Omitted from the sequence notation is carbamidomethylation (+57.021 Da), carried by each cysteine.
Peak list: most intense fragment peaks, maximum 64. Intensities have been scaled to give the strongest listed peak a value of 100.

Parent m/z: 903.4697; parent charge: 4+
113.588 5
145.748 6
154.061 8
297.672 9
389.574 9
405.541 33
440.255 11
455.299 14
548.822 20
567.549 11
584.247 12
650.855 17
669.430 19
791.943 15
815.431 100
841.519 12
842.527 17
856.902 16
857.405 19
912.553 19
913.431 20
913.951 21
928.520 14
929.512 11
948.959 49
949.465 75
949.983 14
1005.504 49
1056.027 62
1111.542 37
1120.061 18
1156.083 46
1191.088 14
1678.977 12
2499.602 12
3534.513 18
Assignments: y(7) = 815.431, y(8) +I = 928.520, y(15)++ = 856.902, y(16)++ +L = 913.431, y(17)++ +A = 948.959, y(18)++ +L = 1005.504, y(19)++ +T = 1056.027, y(20)++ +Q = 1120.061, y(22)++ +AA = 1191.088, b(4) = 455.299, b(6) +TL = 669.430, b(8) +AT = 841.519, b(9) +A = 912.553, b(13)++ = 650.855, y(20)-NH3++ = 1111.542, b(11)-H2O++ = 548.822, b(8) 13C = 842.527, y(15)++ 13C = 857.405, y(17)++ 13C = 949.465
First choice: KNLVTLATATTDAAQTLALAQDHSMDIPSQDQLK via the M+1 peak
Chance of being right: 0.90
Lower-ranked matches: nothing close
Mods: none
Theoretical neutral mass: 3608.8356 Da
Intensity explained: 70%
Bond coverage: 14 of 33
From protein: Protein Mdm4 (MDM4, O15151)
Position in protein: 104-137
Taxon: Homo sapiens
Order taken from the database: K1-V4, T5-L6, A7-T8, T10-D12, A20-D26, P28-K34

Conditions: Sampled organism(s): Homo sapiens. The protein sample was treated with trypsin for digestion. The experiment used HCD for fragmentation.